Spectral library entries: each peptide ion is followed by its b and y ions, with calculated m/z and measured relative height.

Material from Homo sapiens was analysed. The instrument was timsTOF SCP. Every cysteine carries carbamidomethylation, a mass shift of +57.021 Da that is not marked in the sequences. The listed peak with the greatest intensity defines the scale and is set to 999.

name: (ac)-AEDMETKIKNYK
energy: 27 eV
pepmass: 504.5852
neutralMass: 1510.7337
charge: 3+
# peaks
243.098 = 655 [b2]
310.176 = 539 [y2]
358.124 = 266 [b3]
424.219 = 344 [y3]
447.774 = 584 [y7²⁺]
512.295 = 460 [y8²⁺]
552.314 = 837 [y4]
577.816 = 383 [y9²⁺]
635.329 = 474 [y10²⁺]
665.398 = 324 [y5]
699.850 = 999 [y11²⁺]
719.255 = 65 [b6]
793.493 = 363 [y6]
894.541 = 246 [y7]
1154.624 = 337 [y9]
END

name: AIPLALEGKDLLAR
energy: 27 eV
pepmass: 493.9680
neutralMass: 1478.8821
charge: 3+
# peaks
282.181 = 740 [b3]
358.227 = 775 [y6²⁺]
359.240 = 629 [y3]
386.737 = 861 [y7²⁺]
395.265 = 525 [b4]
472.324 = 413 [y4]
507.801 = 620 [y9²⁺]
543.319 = 999 [y10²⁺]
587.351 = 586 [y5]
599.861 = 629 [y11²⁺]
648.388 = 740 [y12²⁺]
715.446 = 233 [y6]
772.468 = 353 [y7]
901.510 = 301 [y8]
1014.594 = 276 [y9]
1121.656 = 77 [b11]
END

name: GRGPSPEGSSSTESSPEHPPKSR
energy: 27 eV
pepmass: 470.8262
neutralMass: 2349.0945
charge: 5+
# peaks
262.151 = 663 [y2]
271.151 = 663 [b3]
276.648 = 672 [b6²⁺]
361.209 = 512 [y6²⁺]
368.204 = 462 [b4]
390.246 = 378 [y3]
425.730 = 865 [y7²⁺]
455.236 = 529 [b5]
474.257 = 999 [y8²⁺]
487.299 = 638 [y4]
517.773 = 772 [y9²⁺]
561.289 = 369 [y10²⁺]
584.352 = 764 [y5]
681.331 = 185 [b7]
721.410 = 428 [y6]
738.353 = 378 [b8]
947.506 = 193 [y8]
END

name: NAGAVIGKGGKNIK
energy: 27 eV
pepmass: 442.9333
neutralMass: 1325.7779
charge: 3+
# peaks
260.197 = 951 [y2]
372.740 = 679 [y7²⁺]
374.240 = 824 [y3]
401.251 = 592 [y8²⁺]
413.214 = 262 [b5]
413.233 = 427 [b10²⁺]
457.793 = 844 [y9²⁺]
507.327 = 369 [y10²⁺]
559.356 = 882 [y5]
571.356 = 572 [y12²⁺]
606.875 = 504 [y13²⁺]
616.378 = 999 [y6]
744.473 = 553 [y7]
801.494 = 485 [y8]
914.578 = 175 [y9]
END

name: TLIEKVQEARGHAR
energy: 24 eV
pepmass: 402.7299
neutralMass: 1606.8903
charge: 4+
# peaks
334.191 = 480 [y6²⁺]
398.712 = 999 [y7²⁺]
462.742 = 759 [y8²⁺]
512.276 = 310 [y9²⁺]
576.323 = 819 [y10²⁺]
596.338 = 589 [y5]
697.387 = 639 [y12²⁺]
END

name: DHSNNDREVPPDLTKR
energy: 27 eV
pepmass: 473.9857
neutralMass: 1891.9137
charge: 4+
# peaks
253.093 = 342 [b2]
303.214 = 233 [y2]
340.125 = 396 [b3]
404.262 = 782 [y3]
413.743 = 494 [y7²⁺]
420.173 = 418 [b7²⁺]
454.168 = 168 [b4]
463.277 = 288 [y8²⁺]
484.694 = 999 [b8²⁺]
517.346 = 782 [y4]
534.229 = 608 [b9²⁺]
582.755 = 521 [b10²⁺]
632.373 = 103 [y5]
683.238 = 195 [b6]
688.795 = 337 [b12²⁺]
720.384 = 299 [y12²⁺]
729.425 = 212 [y6]
826.478 = 413 [y7]
968.382 = 125 [b8]
1067.450 = 271 [b9]
END